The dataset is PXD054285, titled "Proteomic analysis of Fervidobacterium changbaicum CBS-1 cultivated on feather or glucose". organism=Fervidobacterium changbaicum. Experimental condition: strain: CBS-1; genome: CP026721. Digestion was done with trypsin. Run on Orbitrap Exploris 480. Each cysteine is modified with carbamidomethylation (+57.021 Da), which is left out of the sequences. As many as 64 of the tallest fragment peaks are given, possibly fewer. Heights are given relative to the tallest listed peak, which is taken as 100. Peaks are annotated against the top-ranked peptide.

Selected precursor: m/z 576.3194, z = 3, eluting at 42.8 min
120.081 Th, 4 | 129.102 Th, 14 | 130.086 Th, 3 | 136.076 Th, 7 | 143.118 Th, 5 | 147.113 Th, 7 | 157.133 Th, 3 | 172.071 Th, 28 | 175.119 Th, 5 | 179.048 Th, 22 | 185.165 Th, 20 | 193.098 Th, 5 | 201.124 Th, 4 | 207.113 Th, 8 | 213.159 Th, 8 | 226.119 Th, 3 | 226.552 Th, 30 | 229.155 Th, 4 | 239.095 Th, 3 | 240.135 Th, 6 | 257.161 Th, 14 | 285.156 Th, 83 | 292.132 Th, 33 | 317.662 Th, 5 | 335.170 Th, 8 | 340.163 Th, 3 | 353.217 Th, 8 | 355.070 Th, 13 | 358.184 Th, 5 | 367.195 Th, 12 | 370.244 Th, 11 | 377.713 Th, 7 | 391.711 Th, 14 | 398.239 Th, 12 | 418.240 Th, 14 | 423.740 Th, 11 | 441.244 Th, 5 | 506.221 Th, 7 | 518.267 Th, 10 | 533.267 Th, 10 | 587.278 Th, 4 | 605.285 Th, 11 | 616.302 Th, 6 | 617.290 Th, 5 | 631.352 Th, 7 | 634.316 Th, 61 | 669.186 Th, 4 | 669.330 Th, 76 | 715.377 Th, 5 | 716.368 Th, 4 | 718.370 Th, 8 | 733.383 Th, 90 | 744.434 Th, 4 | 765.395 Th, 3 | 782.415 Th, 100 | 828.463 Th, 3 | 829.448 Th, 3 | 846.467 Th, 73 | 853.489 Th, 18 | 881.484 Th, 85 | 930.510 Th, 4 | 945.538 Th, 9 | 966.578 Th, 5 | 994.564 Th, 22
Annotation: 129.102 = y1-H2O+, 130.086 = y1-NH3+, 147.113 = y1+, 185.165 = int LV-CO, 201.124 = int VT, 213.159 = int LV, 317.662 = y5++, 335.170 = b6++, 358.184 = b3+, 367.195 = y6++, 391.711 = b7++, 418.240 = y3+, 423.740 = y7++, 441.244 = b8++, 533.267 = y4+, 616.302 = y5-H2O+, 617.290 = y5-NH3+, 634.316 = y5+, 669.330 = b6+, 715.377 = y6-H2O+, 733.383 = y6+, 765.395 = b7-NH3+, 782.415 = b7+, 828.463 = y7-H2O+, 829.448 = y7-NH3+, 846.467 = y7+, 853.489 = a8+, 881.484 = b8+, 945.538 = y8+, 966.578 = a9+, 994.564 = b9+
Leading candidate: NSRPVDLVIVTDRDK [99%]
Modified residues: none; Matched intensity: 65%; Cleavages seen: 9 of 14; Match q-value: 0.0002